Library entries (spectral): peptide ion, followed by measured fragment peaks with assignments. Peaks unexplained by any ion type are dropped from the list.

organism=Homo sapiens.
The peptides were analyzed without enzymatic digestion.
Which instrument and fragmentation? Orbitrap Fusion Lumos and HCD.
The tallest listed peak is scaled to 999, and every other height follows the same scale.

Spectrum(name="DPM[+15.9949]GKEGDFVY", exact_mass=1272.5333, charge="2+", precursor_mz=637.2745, msms=[
    (120.081, 554, "Imm-F"),
    (136.076, 389, "Imm-Y"),
    (182.081, 644, "y1"),
    (185.092, 149, "a2"),
    (213.087, 91, "b2"),
    (281.149, 202, "y2"),
    (360.123, 91, "b3"),
    (423.667, 188, "b8++"),
    (488.197, 83, "b9-H2O++"),
    (497.201, 221, "b9++"),
    (579.761, 103, "y10++"),
    (731.304, 115, "b7"),
    (828.317, 157, "b8-H2O"),
    (846.334, 249, "b8"),
    (914.429, 192, "y8"),
    (929.397, 282, "b9-CH4SO"),
    (975.382, 178, "b9-H2O"),
    (993.397, 999, "b9"),
    (1028.472, 236, "b10-CH4SO"),
    (1092.463, 175, "b10")
])
Assignment confidence: high

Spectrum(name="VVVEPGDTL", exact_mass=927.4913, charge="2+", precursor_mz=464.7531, msms=[
    (132.102, 656, "y1"),
    (171.149, 999, "a2"),
    (199.144, 772, "b2"),
    (215.139, 233, "y2-H2O"),
    (233.149, 399, "y2"),
    (270.108, 595, "int(PGD)"),
    (298.213, 300, "b3"),
    (328.187, 132, "int(VVE)"),
    (330.166, 81, "y3-H2O"),
    (371.156, 375, "int(PGDT)"),
    (399.261, 90, "a4"),
    (427.255, 250, "b4"),
    (484.240, 675, "y5-H2O"),
    (502.251, 635, "y5")
])
Assignment confidence: high

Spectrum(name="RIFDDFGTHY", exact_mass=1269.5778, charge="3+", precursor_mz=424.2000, msms=[
    (110.071, 245, "Imm-H"),
    (120.081, 999, "Imm-F"),
    (136.076, 120, "Imm-Y"),
    (182.081, 37, "y1"),
    (235.107, 40, "int(FD-CO)"),
    (239.114, 46, "int(TH)"),
    (242.197, 89, "a2"),
    (263.103, 35, "int(FD)"),
    (270.193, 208, "b2"),
    (296.135, 102, "int(GTH)"),
    (301.129, 96, "y2-H2O"),
    (319.140, 264, "y2"),
    (389.266, 68, "a3"),
    (417.261, 169, "b3"),
    (420.187, 91, "y3"),
    (459.197, 54, "y4-H2O"),
    (477.209, 330, "y4"),
    (515.262, 41, "b4-NH3"),
    (532.287, 301, "b4"),
    (624.281, 67, "y5"),
    (629.303, 49, "b5-H2O"),
    (630.289, 52, "b5-NH3"),
    (647.315, 821, "b5")
])
Assignment confidence: high

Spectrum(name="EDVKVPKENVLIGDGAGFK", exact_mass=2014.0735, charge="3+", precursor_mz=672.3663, msms=[
    (120.081, 477, "Imm-F"),
    (129.102, 743, "y1-H2O"),
    (147.113, 101, "y1"),
    (185.164, 115, "int(VL-CO)"),
    (213.160, 119, "int(VL)"),
    (227.067, 108, "b2-H2O"),
    (228.171, 156, "int(VK)"),
    (245.077, 275, "b2"),
    (479.261, 250, "y5"),
    (553.299, 317, "b5-H2O"),
    (568.310, 214, "int(PKENV)"),
    (571.309, 338, "b5"),
    (594.290, 102, "y6"),
    (651.310, 999, "y7"),
    (681.393, 174, "int(PKENVL)"),
    (722.895, 409, "y14++"),
    (764.395, 990, "y8"),
    (772.431, 218, "y15++"),
    (877.477, 867, "y9"),
    (1090.594, 141, "y11")
])
Assignment confidence: high